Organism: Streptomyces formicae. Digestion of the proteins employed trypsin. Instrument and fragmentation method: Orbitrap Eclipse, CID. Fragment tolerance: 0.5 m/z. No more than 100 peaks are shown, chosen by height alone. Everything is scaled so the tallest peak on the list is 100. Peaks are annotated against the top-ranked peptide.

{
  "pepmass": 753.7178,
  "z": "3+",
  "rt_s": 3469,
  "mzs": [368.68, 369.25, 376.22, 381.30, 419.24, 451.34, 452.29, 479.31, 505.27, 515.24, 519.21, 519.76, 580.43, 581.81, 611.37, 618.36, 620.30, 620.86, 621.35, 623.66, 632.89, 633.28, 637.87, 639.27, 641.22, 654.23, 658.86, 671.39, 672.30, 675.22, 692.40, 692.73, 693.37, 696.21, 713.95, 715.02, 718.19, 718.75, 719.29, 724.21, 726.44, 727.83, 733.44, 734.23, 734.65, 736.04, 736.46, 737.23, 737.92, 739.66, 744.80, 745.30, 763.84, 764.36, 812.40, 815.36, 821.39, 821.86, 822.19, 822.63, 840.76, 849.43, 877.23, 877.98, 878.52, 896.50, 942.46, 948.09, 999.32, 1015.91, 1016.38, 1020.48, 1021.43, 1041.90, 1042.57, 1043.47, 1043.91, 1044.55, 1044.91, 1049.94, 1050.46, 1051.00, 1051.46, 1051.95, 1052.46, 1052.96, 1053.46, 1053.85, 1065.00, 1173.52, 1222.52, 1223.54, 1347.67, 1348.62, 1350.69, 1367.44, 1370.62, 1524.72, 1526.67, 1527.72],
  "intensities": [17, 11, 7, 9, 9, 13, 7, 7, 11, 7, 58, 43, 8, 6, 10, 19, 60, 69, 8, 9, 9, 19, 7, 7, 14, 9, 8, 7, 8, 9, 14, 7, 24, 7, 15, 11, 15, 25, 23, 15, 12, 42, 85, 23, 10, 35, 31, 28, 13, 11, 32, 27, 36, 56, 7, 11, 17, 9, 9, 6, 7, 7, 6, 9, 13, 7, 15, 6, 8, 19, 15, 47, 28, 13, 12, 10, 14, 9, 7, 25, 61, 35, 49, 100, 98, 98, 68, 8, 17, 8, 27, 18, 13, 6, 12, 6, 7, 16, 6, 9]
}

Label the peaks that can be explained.
y1 +K[TMTpro] = 451.34; y2 +E = 580.43; y3 +R = 736.46; y3^2 = 368.68; y5^2 +WD = 519.21; y7^2 +SD = 620.30; y10 +ATD = 1526.67; y10^2 = 764.36; y11^2 +D = 821.39; y12^2 +I = 877.98; y13^2 +E = 942.46; b1 +[TMTpro]-A = 376.22; b2 +E = 505.27; b3 +I = 618.36; b4 +D = 733.44; b7 +ATD = 1020.48; b9 +SD = 1222.52; y11-18^2 = 812.40; b7+i = 1021.43; b9+i = 1223.54

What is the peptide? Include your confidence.
1. [TMTpro]-AEIDATDSDWDREK[TMTpro]: almost certain, 99%

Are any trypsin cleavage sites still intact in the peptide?
It contains 1, located after R12.